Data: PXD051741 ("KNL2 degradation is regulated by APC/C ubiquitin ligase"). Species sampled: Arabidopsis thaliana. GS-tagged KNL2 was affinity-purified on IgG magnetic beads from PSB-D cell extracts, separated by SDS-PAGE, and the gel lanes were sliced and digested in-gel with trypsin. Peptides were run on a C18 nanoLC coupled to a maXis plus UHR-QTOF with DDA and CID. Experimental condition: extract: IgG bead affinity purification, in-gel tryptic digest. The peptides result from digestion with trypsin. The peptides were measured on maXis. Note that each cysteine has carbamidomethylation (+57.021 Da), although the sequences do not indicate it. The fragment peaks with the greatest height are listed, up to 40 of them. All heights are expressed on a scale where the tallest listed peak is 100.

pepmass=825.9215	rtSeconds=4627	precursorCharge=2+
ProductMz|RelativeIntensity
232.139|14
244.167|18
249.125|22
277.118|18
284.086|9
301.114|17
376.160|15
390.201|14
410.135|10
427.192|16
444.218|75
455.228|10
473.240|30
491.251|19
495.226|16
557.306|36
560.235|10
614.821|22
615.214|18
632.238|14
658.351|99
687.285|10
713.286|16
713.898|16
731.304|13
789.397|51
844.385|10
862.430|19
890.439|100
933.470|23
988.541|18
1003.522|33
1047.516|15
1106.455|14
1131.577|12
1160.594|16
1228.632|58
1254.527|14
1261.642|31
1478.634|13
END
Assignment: (ac)-SFLTLNALNEFDPK
Reliability: strong
PTMs: acetylation on the N-terminus | Error: -1.0 ppm | Backbone bonds with an ion: 7 of 13 | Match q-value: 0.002 | Neutral mass: 1649.828 Da
Peak annotations:
ion	m/z
y2	244.167
a2	249.125
b2	277.118
b3	390.201
b4-H2O	473.240
b4	491.251
y7	862.430
y8	933.470
y9	1047.516
y10	1160.594
y11	1261.642